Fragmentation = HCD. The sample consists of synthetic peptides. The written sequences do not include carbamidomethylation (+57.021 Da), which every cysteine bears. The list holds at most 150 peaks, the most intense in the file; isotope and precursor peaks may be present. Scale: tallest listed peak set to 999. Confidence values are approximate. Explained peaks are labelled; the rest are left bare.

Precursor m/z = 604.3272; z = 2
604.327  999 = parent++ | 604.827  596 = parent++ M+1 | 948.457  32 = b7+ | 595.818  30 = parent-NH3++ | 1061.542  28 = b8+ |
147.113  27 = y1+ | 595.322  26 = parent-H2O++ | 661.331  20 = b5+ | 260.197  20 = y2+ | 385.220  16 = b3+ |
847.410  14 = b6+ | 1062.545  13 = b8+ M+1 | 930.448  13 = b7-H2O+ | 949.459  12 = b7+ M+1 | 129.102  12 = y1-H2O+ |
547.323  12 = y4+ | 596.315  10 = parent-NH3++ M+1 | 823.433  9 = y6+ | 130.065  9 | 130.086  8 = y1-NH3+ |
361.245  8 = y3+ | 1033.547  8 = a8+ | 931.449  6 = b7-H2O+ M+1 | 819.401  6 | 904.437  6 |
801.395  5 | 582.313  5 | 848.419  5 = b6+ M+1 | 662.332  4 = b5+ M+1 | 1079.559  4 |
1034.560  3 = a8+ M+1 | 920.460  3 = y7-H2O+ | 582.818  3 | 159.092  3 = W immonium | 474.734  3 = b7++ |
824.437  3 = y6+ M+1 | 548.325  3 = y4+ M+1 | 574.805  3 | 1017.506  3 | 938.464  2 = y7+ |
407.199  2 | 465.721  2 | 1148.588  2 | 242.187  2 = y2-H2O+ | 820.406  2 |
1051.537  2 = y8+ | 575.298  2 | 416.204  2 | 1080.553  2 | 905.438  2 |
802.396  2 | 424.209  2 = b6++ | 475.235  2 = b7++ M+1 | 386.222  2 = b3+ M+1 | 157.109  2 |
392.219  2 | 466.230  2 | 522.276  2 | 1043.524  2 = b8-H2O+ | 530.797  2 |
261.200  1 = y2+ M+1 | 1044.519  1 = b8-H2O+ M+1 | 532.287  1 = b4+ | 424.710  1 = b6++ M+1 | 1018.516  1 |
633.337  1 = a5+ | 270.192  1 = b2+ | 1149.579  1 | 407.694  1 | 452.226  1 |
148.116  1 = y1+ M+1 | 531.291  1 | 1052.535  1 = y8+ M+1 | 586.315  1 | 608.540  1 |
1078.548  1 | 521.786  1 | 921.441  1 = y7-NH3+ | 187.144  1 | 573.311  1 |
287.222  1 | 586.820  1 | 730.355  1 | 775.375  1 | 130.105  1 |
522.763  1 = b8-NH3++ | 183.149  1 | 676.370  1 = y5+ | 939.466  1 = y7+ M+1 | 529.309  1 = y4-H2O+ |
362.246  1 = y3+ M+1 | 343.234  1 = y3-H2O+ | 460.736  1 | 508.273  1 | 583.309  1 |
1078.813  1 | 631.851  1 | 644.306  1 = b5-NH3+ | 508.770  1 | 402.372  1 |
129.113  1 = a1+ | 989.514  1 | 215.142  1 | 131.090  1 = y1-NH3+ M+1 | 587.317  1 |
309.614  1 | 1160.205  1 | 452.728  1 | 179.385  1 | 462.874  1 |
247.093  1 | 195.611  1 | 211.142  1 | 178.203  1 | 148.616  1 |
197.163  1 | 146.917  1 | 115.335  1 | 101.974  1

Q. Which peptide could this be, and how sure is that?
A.
#1 RLDFEWTLK (confident)

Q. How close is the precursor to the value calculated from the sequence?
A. Calculated m/z: 604.3271; error: +0.1 ppm.

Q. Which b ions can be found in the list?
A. b2, b3, b4, b5, b6, b7 and b8.